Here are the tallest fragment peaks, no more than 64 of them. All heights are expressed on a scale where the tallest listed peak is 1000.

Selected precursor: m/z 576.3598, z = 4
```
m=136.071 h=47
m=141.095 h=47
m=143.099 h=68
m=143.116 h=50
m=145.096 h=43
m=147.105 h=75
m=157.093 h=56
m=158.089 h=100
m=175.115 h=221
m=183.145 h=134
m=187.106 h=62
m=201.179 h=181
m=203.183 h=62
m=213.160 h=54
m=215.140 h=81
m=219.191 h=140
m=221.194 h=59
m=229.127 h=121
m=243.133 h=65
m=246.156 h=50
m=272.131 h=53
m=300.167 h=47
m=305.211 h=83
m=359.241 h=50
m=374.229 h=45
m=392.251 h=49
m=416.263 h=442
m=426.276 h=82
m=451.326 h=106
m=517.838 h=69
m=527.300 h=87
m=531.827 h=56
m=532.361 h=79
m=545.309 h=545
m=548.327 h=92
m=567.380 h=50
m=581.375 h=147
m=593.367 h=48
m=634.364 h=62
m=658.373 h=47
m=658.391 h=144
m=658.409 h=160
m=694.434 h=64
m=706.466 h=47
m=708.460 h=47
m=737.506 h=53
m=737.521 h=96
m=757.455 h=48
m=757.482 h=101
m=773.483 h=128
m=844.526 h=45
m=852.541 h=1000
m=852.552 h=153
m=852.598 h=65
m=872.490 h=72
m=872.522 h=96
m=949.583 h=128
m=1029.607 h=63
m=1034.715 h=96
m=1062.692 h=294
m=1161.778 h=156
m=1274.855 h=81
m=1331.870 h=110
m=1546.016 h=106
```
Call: (itraq8)-K(itraq8)DPIVLGVDVLEGIAR - near certain, 99%
Modified residues: an iTRAQ 8-plex tag on the N-terminus and an iTRAQ 8-plex tag on K1
Precursor mass error: +9.5 ppm
Share of listed intensity explained: 50%
Backbone bonds with an ion: 13 of 15
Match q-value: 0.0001
Neutral mass: 2301.410 Da
Residues whose order the peaks leave open: L6-G7, A15-R16
Peak annotations:
int IV: 213.16
int LE-CO: 215.14
y2-NH3: 229.13
int LE: 243.13
y2: 246.16
y3: 359.24
y4: 416.26
y5-H2O: 527.30
y5: 545.31
b5++: 581.38
y6: 658.39
b1: 737.51
y7: 757.46
b9++: 773.48
b2: 852.54
y8: 872.49
b3: 949.58
b4: 1062.69
b7: 1331.87

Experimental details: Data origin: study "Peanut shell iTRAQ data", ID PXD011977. Organism of origin: Arachis hypogaea. The sample: run type: fraction series; material: shell; extract: high-pH reversed-phase peptide fraction; itraq channels: mixed treatment conditions. Digestion enzyme: trypsin. Recorded on TripleTOF 5600.